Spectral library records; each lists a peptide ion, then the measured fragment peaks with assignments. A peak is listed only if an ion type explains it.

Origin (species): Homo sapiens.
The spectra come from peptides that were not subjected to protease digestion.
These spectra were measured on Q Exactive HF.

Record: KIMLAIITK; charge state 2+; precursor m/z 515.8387
74.061  16 imm. T
84.081  100 imm. K-NH3
86.097  92 imm. L/I
101.107  11 a1
104.053  7 imm. M
129.102  97 y1-H2O
130.086  7 y1-NH3
147.113  14 y1
230.149  4 y2-H2O
242.185  3 b2
248.160  15 y2
316.169  14 internal MLA
358.214  5 internal IML
361.244  10 y3
429.253  11 internal IMLA
474.328  3 y4
545.366  7 y5
658.447  5 y6
670.429  4 b6
789.483  13 y7
902.563  4 y8
ID confidence: almost certain

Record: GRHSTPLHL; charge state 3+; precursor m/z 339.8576
74.061  11 imm. T
86.097  51 imm. L/I
110.072  100 imm. H
112.087  2 imm. R-NH3
132.102  12 y1
176.098  11 b3++
197.103  8 b2-NH3
210.609  9 b4-H2O++
214.130  14 b2
219.613  6 b4++
240.152  3 y4++
251.150  11 y2-H2O
261.132  6 b5-H2O++
269.160  27 y2
309.658  3 b6-H2O++
323.192  3 a3
334.163  2 b3-NH3
348.201  5 internal PLH
351.188  14 b3
382.243  4 y3
420.206  3 b4-H2O
438.219  4 b4
479.296  6 y4
539.266  4 b5
721.412  4 a7
749.405  2 b7
ID confidence: almost certain

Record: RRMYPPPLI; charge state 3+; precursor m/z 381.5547
86.097  71 imm. L/I
104.053  5 imm. M
132.102  27 y1
136.075  5 imm. Y
157.108  2 b2++
195.112  2 internal PP
222.628  4 b3++
304.159  100 b4++
344.174  2 b5-NH3++
352.685  66 b5++
392.701  2 b6-NH3++
401.212  49 b6++
441.226  2 b7-NH3++
449.738  30 b7++
506.281  3 b8++
590.287  5 b4-NH3
ID confidence: almost certain

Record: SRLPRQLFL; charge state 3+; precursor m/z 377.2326
84.045  2 imm. Q-NH3
86.097  100 imm. L/I
101.071  4 imm. Q
112.087  1 imm. R-NH3
120.081  91 imm. F
132.102  35 y1
227.113  9 b2-NH3
244.140  4 b2
305.692  22 b5++
357.224  3 b3
361.209  6 b6-NH3++
369.721  52 b6++
426.263  30 b7++
499.798  15 b8++
593.349  2 b5-NH3
721.406  6 b6-NH3
ID confidence: almost certain